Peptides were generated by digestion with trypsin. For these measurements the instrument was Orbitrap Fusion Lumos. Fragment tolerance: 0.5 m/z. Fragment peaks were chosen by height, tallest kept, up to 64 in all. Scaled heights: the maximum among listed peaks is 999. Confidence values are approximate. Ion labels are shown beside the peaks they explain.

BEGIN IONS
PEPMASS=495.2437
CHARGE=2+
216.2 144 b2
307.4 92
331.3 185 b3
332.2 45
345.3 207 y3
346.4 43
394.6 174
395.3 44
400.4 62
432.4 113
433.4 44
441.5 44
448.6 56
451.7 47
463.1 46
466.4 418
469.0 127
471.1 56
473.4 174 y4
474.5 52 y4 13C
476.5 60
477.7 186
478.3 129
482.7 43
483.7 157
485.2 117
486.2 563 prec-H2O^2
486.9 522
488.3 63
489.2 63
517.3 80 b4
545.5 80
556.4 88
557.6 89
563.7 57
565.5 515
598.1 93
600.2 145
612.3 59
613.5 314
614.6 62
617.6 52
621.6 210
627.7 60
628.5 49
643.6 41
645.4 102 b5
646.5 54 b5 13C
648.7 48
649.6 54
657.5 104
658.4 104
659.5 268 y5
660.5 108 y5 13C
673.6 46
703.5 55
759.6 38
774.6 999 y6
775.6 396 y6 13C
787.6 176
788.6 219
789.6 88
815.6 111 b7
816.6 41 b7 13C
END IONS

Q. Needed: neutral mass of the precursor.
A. First m/z − 1.00728, then × 2: 988.473 Da.

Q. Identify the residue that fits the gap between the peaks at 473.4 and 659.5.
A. The match is tryptophan (W): gap 186.1, residue mass 186.1.

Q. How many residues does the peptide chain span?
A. 8 residues in total.

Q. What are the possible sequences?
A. SQDWQGLR
Estimated probability: 99%

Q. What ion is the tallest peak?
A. m/z 774.6 is identified as y6, representing the last 6 residues (DWQGLR), charge 1+.

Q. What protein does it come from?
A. Serine aminopeptidase S33 domain-containing protein (SELMODRAFT_447944, D8T3P7), residues 98 to 105; the same sequence is also encoded elsewhere (other genes: 1).

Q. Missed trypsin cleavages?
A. There are none.

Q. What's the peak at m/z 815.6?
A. Peak m/z 815.6 -> b7: the first 7 residues (SQDWQGL), charge 1+.